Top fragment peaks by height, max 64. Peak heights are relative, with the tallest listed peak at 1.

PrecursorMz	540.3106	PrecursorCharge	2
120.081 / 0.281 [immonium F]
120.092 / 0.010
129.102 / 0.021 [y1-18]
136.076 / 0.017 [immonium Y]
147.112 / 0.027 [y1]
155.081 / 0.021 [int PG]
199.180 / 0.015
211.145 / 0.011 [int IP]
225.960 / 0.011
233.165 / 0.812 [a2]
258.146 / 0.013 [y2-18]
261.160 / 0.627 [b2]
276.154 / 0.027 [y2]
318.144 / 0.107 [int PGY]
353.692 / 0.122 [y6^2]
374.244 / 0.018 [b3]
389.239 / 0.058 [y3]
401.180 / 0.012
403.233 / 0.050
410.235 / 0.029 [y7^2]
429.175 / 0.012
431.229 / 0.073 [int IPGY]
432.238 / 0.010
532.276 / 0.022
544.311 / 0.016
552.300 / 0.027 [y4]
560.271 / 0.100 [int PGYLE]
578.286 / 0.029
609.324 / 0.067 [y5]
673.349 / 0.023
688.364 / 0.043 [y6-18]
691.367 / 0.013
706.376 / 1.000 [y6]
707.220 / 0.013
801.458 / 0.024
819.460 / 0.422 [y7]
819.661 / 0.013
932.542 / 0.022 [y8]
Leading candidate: FIIPGYLEK (99%)
PTMs: none
Calculated monoisotopic mass: 1078.6063 Da
Explained intensity: 93%
Order taken from the database: none

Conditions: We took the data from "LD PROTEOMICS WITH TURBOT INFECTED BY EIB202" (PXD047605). The sample was sourced from Scophthalmus maximus. The sample: material: liver lipid droplets; time: 48 hours post-injection; treatment: PBS injection (control). For digestion, trypsin was used. Fragmentation: HCD; instrument: Q Exactive HF.